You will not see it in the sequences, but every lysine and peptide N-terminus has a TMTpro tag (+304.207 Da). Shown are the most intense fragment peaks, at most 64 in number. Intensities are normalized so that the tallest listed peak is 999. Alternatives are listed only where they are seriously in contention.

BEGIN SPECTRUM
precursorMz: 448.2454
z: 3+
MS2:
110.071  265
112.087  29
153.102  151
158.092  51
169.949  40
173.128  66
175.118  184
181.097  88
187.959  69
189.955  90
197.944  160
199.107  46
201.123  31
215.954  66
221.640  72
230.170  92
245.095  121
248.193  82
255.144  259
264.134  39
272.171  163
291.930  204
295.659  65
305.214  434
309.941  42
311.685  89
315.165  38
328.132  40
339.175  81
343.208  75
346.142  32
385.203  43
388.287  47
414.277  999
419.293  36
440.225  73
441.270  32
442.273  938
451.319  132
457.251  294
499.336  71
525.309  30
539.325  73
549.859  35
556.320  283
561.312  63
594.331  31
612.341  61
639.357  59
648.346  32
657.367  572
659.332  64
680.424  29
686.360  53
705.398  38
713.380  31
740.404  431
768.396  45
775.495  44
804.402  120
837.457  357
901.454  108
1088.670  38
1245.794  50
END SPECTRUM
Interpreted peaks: {"y1 +R": 175.118, "y2 +P": 272.171, "y3 +A": 343.208, "y4 +N": 457.251, "y5 +V": 556.320, "y6 +T": 657.367, "y7 +M[+15.9949]": 804.402, "y8 +P": 901.454, "b1 +H": 442.273, "b1++": 221.640, "b2 +P": 539.325, "b3 +M[+15.9949]": 686.360, "y1-NH3": 158.092, "y2-NH3": 255.144, "y4-NH3": 440.225, "y6-H2O": 639.357, "y7-CH4SO": 740.404, "y8-CH4SO": 837.457, "b4-H2O++": 385.203, "a1": 414.277, "int. TV-CO": 173.128, "int. TV": 201.123, "int. PM[+15.9949]": 245.095, "int. TVN": 315.165, "int. PM[+15.9949]T-H2O": 328.132, "int. PM[+15.9949]T": 346.142, "Imm-H": 110.071, "Imm-R-NH3": 112.087, "cleaved tag": 305.214}
Ranked matches:
1. HPM[+15.9949]TVNAPR (near certain)
Modified residues: oxidation on M3; Theoretical neutral mass: 1341.7148 Da; Precursor error: -0.3 ppm; Share of listed intensity explained: 73%; Bond coverage: 8 of 8; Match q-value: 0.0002; Source protein: 1-phosphatidylinositol 4,5-bisphosphate phosphodiesterase beta-2 (Plcb2, A3KGF7); Order not fixed by the main ion series: none

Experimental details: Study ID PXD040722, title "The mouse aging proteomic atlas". This one is from Mus musculus. Sample conditions: strain: C57BL/6J; genotype: wild type; mixed in run: ages 6, 15, 24 and 30 months. Proteolytic enzyme: trypsin. The peptides were measured on Orbitrap Fusion Lumos.